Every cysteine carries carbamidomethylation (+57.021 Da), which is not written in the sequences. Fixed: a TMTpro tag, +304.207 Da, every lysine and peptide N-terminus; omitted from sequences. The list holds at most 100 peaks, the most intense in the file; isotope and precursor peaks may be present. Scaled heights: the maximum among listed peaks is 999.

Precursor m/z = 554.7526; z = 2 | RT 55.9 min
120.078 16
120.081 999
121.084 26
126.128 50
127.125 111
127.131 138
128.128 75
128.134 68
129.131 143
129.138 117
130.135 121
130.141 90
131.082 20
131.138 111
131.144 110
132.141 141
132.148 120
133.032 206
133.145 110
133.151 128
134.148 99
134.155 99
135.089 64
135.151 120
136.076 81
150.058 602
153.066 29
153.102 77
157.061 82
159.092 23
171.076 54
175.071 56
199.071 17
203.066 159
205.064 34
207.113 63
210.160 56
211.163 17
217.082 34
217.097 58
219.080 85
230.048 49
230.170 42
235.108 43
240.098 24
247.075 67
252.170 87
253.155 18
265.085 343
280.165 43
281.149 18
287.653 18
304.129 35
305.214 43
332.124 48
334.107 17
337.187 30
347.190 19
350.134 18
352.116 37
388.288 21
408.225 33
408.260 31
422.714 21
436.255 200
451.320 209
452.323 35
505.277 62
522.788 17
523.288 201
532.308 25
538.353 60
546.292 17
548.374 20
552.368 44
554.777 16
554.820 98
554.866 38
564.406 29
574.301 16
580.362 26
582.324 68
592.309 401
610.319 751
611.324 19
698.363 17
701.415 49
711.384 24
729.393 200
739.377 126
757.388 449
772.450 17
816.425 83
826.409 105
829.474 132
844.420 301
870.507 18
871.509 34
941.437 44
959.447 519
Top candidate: MSSFSDM (99%)
Molecular formula: C40[13C]7H74N8[15N]2O16S2 | Theoretical neutral mass: 1107.4901 Da | Mass error: +0.5 ppm | Matched intensity: 79% | Bonds covered: 6 of 6 | Peptide ends: one end was not made by the enzyme | Order taken from the database: none
Interpreted peaks: 120.081 immonium F, 610.319 b3+, 150.058 y1+, 959.447 b6+, 757.388 b4+, 592.309 b3-H2O+, 265.085 y2+, 844.420 b5+, 523.288 b2+, 436.255 b1+, 729.393 a4+, 203.066 int(SD), 129.131 reporter, 132.141 reporter, 127.131 reporter, 133.151 reporter, 739.377 b4-H2O+, 130.135 reporter, 132.148 reporter, 135.151 reporter, 129.138 reporter, 127.125 reporter, 131.138 reporter, 133.145 reporter, 131.144 reporter, 826.409 b5-H2O+, 134.155 reporter, 134.148 reporter, 130.141 reporter, 816.425 a5+, 157.061 int(SS-H2O), 128.128 reporter, 582.324 a3+, 128.134 reporter, 247.075 y2-H2O+, 207.113 int(SF-CO), 505.277 b2-H2O+, 217.097 int(SF-H2O), 175.071 int(SS), 126.128 reporter, 332.124 int(FSD-H2O), 941.437 b6-H2O+, 305.214 tag ion, 235.108 int(SF), 352.116 y3+, 408.260 a1+, 121.084 immonium F isotope, 611.324 b3+ isotope, 350.134 int(FSD), 334.107 y3-H2O+

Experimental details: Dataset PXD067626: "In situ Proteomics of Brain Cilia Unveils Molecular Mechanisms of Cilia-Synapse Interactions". Sampled organism(s): Mus musculus. Streptavidin bead enrichment of biotinylated proteins, on-bead trypsin digestion, TMTpro labelling, pooling, high-pH reversed-phase fractionation (6 or 12 fractions); nanoLC on Accucore C18 with FAIMS on Orbitrap Exploris 480 or Ascend, HCD MS2. Recorded for this sample: extract: streptavidin-enriched biotinylated proteins; fraction: fraction 5. Proteins were digested with trypsin. The technique used to fragment the peptides was HCD.